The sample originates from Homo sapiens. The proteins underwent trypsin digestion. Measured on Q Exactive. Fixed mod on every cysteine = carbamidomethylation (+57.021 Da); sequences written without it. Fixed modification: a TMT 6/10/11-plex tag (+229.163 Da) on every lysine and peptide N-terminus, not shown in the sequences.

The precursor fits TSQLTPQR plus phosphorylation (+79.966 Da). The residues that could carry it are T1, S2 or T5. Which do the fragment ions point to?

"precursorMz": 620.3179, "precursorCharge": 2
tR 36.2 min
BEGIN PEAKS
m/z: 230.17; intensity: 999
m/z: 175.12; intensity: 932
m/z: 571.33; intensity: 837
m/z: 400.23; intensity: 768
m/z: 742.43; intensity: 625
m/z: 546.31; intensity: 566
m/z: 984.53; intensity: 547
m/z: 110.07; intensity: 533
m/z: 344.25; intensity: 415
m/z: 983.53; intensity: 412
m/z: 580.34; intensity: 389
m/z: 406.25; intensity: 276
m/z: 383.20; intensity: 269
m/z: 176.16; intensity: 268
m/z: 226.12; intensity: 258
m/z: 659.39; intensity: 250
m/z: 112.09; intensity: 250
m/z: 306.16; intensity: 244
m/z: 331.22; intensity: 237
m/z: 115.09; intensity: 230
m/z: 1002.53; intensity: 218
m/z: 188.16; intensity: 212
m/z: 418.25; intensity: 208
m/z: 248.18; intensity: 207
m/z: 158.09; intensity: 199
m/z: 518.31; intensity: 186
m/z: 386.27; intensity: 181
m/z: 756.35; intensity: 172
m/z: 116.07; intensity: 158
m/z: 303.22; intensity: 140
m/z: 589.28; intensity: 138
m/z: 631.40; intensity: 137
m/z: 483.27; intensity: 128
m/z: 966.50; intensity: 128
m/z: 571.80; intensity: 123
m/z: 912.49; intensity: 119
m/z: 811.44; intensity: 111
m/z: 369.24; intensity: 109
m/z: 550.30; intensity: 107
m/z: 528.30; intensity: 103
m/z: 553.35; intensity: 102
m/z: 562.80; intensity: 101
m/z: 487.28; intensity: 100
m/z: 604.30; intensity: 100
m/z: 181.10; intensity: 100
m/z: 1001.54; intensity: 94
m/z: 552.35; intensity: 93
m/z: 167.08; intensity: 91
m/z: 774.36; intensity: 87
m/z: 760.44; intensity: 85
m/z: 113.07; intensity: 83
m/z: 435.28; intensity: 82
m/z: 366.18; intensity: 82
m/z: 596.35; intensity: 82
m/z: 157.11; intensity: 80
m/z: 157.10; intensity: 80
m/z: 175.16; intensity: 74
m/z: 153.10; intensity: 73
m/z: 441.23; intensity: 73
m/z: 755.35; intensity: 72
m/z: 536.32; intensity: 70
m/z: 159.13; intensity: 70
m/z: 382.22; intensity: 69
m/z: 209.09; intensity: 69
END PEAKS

TSQLT(ph)PQR, modified at T5. Supporting ion data: b2 at 418.25, b3 at 546.31 and b4 at 659.39. Fit: T5, not S2. The observation of b1 at 331.22, b3 at 546.31 and b4 at 659.39 is consistent with T5 and inconsistent with T1.

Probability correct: 99%
Peak assignments: 112.09 imm R-NH3; 157.11 y1-H2O; 158.09 y1-NH3; 175.12 y1; 230.17 cleaved tag; 303.22 a1; 331.22 b1; 382.22 y3-H2O; 383.20 y3-NH3; 400.23 y3; 418.25 b2; 483.27 y4-H3PO4; 518.31 a3; 528.30 b3-H2O; 546.31 b3; 571.33 p-H3PO4++; 596.35 y5-H3PO4; 631.40 a4; 659.39 b4; 742.43 b5-H3PO4; 811.44 y7-H3PO4